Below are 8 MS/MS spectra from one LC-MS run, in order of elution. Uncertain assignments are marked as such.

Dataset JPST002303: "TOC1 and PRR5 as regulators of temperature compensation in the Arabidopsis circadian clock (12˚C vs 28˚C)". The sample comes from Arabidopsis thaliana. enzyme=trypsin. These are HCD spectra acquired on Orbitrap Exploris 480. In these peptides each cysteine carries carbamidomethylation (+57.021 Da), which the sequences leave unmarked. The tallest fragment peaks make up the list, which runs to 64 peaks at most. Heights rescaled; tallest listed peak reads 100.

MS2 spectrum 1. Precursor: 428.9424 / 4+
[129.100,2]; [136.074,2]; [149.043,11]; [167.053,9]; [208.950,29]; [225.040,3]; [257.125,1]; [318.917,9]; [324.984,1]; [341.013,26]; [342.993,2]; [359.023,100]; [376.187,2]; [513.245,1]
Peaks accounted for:
y3: 376.187
y4: 513.245
imm Y: 136.074
Proposed sequence: NYEDGVDRNHHSNR
Match probability: 0.60
Measured neutral mass: 1711.740 Da

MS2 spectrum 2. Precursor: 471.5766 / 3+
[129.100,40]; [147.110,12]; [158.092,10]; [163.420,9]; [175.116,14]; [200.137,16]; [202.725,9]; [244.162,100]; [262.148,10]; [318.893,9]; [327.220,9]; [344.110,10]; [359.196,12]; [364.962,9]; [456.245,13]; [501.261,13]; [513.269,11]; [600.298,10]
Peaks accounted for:
y1: 175.116
y2: 262.148
y3: 359.196
y4: 456.245
y5: 513.269
y6: 600.298
b5: 501.261
y1-NH3: 158.092
Proposed sequence: KLDGSPNTSGPPSR
Match probability: 0.90
Monoisotopic mass: 1411.7056 Da
Mass error: +1.7 ppm
Bonds covered: 7 of 13
Measured neutral mass: 1411.708 Da

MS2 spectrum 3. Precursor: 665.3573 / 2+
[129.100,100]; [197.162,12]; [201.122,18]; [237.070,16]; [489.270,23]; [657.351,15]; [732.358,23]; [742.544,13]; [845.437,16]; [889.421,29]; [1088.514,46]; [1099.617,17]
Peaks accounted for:
y4: 489.270
y6: 732.358
y7: 845.437
y9: 1088.514
Proposed sequence: KIDQLQDSVQR
Match probability: 0.90
Monoisotopic mass: 1328.7048 Da
Mass error: -3.6 ppm
Bonds covered: 4 of 10
Measured neutral mass: 1328.700 Da

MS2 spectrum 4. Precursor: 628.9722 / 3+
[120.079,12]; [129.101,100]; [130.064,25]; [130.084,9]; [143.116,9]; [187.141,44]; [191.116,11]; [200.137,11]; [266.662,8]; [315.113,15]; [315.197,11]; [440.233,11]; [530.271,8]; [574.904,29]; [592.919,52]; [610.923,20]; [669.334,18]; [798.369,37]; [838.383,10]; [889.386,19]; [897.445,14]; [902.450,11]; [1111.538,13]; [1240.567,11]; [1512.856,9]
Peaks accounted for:
y3: 440.233
y5: 669.334
y6: 798.369
y7: 897.445
y9: 1111.538
y10: 1240.567
b2: 200.137
b9: 889.386
b3-H2O++: 120.079
Proposed sequence: AKGSDSVEDVVETQHQR
Match probability: 0.90
Monoisotopic mass: 1883.8973 Da
Mass error: -1.4 ppm
Bonds covered: 8 of 16
Measured neutral mass: 1883.895 Da

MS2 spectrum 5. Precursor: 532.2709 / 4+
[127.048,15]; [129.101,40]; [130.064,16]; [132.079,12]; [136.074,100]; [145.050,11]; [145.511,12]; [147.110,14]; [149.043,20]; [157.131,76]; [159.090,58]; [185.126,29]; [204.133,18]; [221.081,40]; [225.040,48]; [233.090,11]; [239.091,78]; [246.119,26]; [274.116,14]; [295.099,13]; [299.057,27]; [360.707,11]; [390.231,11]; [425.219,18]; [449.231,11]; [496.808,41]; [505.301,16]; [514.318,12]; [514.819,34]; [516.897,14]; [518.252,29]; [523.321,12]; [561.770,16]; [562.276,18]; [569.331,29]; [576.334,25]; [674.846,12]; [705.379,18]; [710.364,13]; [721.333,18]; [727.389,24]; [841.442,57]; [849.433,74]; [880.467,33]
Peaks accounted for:
y1: 147.110
y4: 505.301
y5: 576.334
y6: 705.379
y8: 849.433
y8++: 425.219
y9++: 518.252
y10++: 561.770
b2: 185.126
b5: 569.331
b7: 727.389
b8: 841.442
y1-H2O: 129.101
b7-NH3: 710.364
a2: 157.131
internal SW-CO: 246.119
internal SW: 274.116
imm Y: 136.074
imm W: 159.090
y10++ isotope: 562.276
Proposed sequence: ALRLDTGNYSWGSEATTRK
Match probability: 0.90
Monoisotopic mass: 2125.0552 Da
Mass error: -0.3 ppm
Bonds covered: 11 of 18
Measured neutral mass: 2125.054 Da

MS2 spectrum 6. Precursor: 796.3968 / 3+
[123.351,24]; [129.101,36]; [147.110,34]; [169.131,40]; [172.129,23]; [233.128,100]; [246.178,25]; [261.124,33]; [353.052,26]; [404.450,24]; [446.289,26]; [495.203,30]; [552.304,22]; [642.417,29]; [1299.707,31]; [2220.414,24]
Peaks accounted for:
y1: 147.110
y2: 246.178
y4: 446.289
y6: 642.417
y12: 1299.707
b2: 261.124
b9++: 495.203
y1-H2O: 129.101
a2: 233.128
Proposed sequence: M(+15.99)IM(+15.99)GSVSNHVVNNVACPVTVVK
Match probability: 0.90
Monoisotopic mass: 2386.1807 Da
Mass error: -5.1 ppm
Bonds covered: 7 of 21
Measured neutral mass: 2386.169 Da

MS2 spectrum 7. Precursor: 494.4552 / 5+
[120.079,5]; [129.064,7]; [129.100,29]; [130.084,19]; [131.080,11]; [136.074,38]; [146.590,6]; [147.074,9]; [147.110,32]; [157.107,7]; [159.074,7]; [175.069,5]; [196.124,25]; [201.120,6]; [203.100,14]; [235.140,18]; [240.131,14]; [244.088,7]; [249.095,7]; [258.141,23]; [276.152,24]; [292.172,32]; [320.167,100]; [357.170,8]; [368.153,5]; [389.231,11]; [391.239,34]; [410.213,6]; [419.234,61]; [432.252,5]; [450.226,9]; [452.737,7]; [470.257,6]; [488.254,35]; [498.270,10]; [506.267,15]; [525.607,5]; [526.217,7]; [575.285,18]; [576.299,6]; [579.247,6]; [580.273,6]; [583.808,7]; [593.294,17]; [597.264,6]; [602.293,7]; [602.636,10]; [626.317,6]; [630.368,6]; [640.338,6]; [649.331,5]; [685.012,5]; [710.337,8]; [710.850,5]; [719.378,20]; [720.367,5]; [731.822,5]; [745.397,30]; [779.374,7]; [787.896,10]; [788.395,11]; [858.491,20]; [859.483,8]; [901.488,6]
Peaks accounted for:
y1: 147.110
y2: 276.152
y3: 389.231
y5: 630.368
y6: 745.397
y7: 858.491
y8++: 498.270
y10++: 583.808
y11++: 640.338
y13++: 719.378
y14++: 787.896
y14+++: 525.607
y16+++: 602.293
b2: 320.167
b3: 419.234
b4: 506.267
b5: 593.294
b16+++: 575.285
y1-H2O: 129.100
y1-NH3: 130.084
y2-H2O: 258.141
b4-H2O: 488.254
a2: 292.172
a3: 391.239
internal SA-CO: 131.080
internal SS-CO: 147.074
internal SA: 159.074
internal SS: 175.069
internal DQ: 244.088
internal IDQ: 357.170
internal TEH: 368.153
internal IDQL: 470.257
imm Y: 136.074
y14++ isotope: 788.395
Proposed sequence: RYVSSATEHSAIGNHIDQLIEK
Match probability: 0.99
Monoisotopic mass: 2467.2455 Da
Mass error: -2.4 ppm
Bonds covered: 16 of 21
Measured neutral mass: 2467.240 Da

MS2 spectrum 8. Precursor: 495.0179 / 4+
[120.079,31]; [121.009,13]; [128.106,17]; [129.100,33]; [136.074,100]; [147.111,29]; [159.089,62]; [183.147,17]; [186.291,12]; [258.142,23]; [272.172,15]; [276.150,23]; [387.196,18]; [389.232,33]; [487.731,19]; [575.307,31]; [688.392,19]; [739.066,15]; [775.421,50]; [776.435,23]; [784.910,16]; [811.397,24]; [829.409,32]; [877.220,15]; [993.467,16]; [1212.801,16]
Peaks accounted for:
y1: 147.111
y2: 276.150
y3: 389.232
y4: 575.307
y5: 688.392
y6: 775.421
b7: 829.409
y1-H2O: 129.100
y2-H2O: 258.142
b7-H2O: 811.397
b8-H2O++: 487.731
internal SLW: 387.196
imm F: 120.079
imm Y: 136.074
imm W: 159.089
Proposed sequence: KHSEFISYPISLWIEK
Match probability: 0.90
Monoisotopic mass: 1976.0407 Da
Mass error: +0.9 ppm
Bonds covered: 7 of 15
Measured neutral mass: 1976.042 Da